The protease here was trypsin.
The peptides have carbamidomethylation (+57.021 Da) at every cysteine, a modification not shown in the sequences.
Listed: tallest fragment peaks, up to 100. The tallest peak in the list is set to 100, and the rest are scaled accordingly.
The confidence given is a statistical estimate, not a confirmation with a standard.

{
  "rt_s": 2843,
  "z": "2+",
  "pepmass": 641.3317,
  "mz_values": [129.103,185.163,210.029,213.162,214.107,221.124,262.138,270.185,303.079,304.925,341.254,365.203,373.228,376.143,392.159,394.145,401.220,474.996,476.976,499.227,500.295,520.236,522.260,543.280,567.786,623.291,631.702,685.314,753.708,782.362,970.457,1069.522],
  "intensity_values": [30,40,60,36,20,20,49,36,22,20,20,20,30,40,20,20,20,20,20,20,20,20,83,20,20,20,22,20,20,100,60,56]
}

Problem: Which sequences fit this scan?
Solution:
  VLVGMPYPYDK - 99%

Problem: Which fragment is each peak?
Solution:
129.103	y1-H2O
185.163	a2
213.162	b2
262.138	y2
270.185	int. LVG
500.295	b5
522.260	y4
685.314	y5
782.362	y6
970.457	y8
1069.522	y9

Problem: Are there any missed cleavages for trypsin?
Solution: Missed sites: 0.

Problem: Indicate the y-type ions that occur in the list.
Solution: y2, y4, y5, y6, y8 and y9.

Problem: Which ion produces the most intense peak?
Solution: mz=782.362; ion=y6; description=the last 6 residues (PYPYDK), charge 1+

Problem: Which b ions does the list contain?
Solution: b2 and b5.